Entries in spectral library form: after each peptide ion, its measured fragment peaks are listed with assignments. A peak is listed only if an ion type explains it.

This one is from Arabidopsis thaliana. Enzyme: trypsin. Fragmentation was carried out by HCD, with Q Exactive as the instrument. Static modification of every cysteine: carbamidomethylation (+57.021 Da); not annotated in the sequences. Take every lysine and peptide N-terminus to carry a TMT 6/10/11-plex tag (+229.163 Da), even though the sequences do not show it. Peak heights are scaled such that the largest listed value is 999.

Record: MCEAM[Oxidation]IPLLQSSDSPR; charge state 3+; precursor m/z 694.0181
133.045[71] = imm C(cam)
175.121[297] = y1
230.173[999] = cleaved tag
272.175[75] = y2
359.212[159] = y3
521.252[113] = b2
648.305[128] = y6
650.301[194] = b3
721.326[301] = b4
722.338[106] = b4 iso1
776.360[126] = y7
868.360[308] = b5
889.462[194] = y8
981.467[80] = b6
1002.531[87] = y9
1099.580[248] = y10
Assignment confidence: near certain, 99%

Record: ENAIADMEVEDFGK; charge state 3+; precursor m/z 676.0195
120.083[389] = imm F
230.174[999] = cleaved tag
376.282[593] = y1
433.304[693] = y2
473.262[69] = b2
544.298[504] = b3
580.373[370] = y3
657.388[270] = b4
695.405[317] = y4
728.427[164] = b5
806.438[88] = y5-18
824.452[232] = y5
843.454[906] = b6
923.504[73] = y6
924.509[80] = y6 iso1
974.504[172] = b7
1103.545[194] = b8
Assignment confidence: near certain, 99%

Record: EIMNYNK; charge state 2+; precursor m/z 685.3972
230.175[999] = cleaved tag
331.223[242] = a1
359.219[504] = b1
376.284[333] = y1
444.310[49] = a2
472.308[250] = b2
490.329[81] = y2
603.353[134] = b3
653.399[144] = y3
676.881[152] = p-17^2
689.401[46] = a4
717.396[202] = b4
767.442[106] = y4
881.455[56] = y5-17
898.486[220] = y5
994.513[93] = b6
1011.574[105] = y6
Assignment confidence: near certain, 99%

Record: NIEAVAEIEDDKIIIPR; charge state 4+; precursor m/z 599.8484
175.119[156] = y1
230.169[525] = cleaved tag
255.145[184] = y2-17
272.171[190] = y2
344.208[172] = b1
457.294[245] = b2
484.842[275] = y6^2
498.338[178] = y4
542.360[197] = y7^2
586.336[700] = b3
588.321[103] = int(DDK)
629.382[96] = a4
657.375[999] = b4
664.389[500] = y9^2
720.938[225] = y10^2
721.431[274] = y10^2 iso1
756.438[359] = b5
776.446[123] = y11-18^2
776.949[136] = y11-17^2
785.453[190] = y11^2
820.969[268] = y12^2
827.483[160] = b6
956.536[163] = b7
957.525[132] = b7 iso1
958.527[144] = b7 iso2
Assignment confidence: near certain, 99%

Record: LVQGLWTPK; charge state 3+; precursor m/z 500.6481
159.091[605] = imm W
230.168[592] = cleaved tag
237.167[309] = y2^2
343.254[184] = b1
376.274[725] = y1
442.322[157] = b2
473.327[999] = y2
570.382[245] = b3
627.401[759] = b4
712.482[282] = a5
740.484[266] = b5
Assignment confidence: near certain, 99%

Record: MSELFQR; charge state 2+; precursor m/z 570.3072
112.086[151] = imm R-17
120.080[913] = imm F
158.092[229] = y1-17
175.118[999] = y1
230.169[756] = cleaved tag
286.149[127] = y2-17
303.174[58] = y2
330.164[59] = int(SEL)
333.215[95] = a1
361.208[125] = b1
448.238[92] = b2
549.292[134] = a3
563.325[201] = y4
564.320[107] = y4 iso1
577.282[682] = b3
662.372[126] = a4
690.367[628] = b4
779.401[198] = y6
809.445[104] = a5
837.433[241] = b5
Assignment confidence: near certain, 99%